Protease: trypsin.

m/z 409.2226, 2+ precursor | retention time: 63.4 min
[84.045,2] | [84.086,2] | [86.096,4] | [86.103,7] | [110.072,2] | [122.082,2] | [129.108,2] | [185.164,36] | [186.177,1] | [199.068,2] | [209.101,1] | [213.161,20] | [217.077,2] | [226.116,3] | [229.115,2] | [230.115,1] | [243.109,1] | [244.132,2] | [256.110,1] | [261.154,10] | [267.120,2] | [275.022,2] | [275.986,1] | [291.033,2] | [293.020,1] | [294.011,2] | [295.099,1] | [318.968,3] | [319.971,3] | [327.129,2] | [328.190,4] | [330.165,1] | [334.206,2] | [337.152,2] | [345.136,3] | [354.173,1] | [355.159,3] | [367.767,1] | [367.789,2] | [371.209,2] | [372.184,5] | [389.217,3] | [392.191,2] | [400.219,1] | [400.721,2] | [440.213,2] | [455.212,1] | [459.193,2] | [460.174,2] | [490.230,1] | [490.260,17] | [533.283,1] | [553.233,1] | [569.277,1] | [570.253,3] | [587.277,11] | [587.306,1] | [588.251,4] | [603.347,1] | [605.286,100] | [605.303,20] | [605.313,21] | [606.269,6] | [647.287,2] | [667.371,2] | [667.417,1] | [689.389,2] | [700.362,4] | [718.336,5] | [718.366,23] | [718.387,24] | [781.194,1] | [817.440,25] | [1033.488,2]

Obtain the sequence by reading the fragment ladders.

Precursor (2+) at m/z 409.2226: neutral mass 816.431 Da.

Series: y; read from: C-terminus; start: water plus a proton (19.018):
y2 261.154: +242.136 = possibly E + L/I, or K + N
y3 389.217: +128.063 = Q
y4 490.260: +101.043 = T
y5 605.286: +115.026 = D
y6 718.366: +113.080 = L/I
MH+ - last y ion: 99.07 = V

b series (read from the N-terminus; start 1.007, a proton):
b2 213.161: +212.154 = possibly L/I + V
b3 328.190: +115.029 = D

Partial sequence: VLDTQ(242.136 Da). L is written for L/I.

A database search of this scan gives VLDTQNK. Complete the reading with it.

Gap 242.136 -> NK (242.138)
Whole peptide: calculated 816.434 Da, measured 816.431.

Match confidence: 98%
Marked peaks:
- Q-17 immonium, 84.045
- L/I immonium, 86.096
- a2, 185.164
- b2, 213.161
- internal LD, 229.115
- internal TQ, 230.115
- internal QN, 243.109
- y2-17, 244.132
- y2, 261.154
- internal DTQ-18, 327.129
- b3, 328.190
- internal LDT, 330.165
- internal DTQ, 345.136
- y3-17, 372.184
- y3, 389.217
- precursor-18^2, 400.219
- y4, 490.260
- y5-18, 587.277
- y5-17, 588.251
- y5, 605.286
- y6-18, 700.362
- y6, 718.366
- precursor, 817.440